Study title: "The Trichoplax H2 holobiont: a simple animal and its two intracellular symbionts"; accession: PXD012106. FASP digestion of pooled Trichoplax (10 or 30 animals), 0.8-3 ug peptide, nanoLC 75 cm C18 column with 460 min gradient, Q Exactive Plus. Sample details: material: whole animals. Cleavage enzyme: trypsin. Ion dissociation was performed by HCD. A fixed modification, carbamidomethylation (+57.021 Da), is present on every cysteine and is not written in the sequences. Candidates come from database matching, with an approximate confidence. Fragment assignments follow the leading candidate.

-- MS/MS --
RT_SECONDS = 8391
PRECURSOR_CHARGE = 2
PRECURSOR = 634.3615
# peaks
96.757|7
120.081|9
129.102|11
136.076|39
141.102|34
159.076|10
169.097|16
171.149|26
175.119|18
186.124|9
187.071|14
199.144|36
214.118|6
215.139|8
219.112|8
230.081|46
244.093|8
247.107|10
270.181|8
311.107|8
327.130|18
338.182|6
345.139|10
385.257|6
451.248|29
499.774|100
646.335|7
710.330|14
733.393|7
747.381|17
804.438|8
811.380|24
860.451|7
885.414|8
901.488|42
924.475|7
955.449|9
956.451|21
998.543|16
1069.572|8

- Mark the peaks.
  136.076 [imm Y], 141.102 [internal AP-CO], 169.097 [internal AP], 171.149 [a2], 175.119 [y1], 199.144 [b2], 270.181 [b3], 385.257 [y3], 451.248 [y8^2], 499.774 [y9^2], 733.393 [y6], 804.438 [y7], 901.488 [y8], 998.543 [y9], 1069.572 [y10]

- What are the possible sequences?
  - VVAPPAGYQPIR, 0.99
Likely co-fragmented peptide: DAGTITGMTVM(ox)R [z=2] - 187.071 [b2], 244.093 [b3], 345.139 [b4], 710.330 [y6], 811.380 [y7]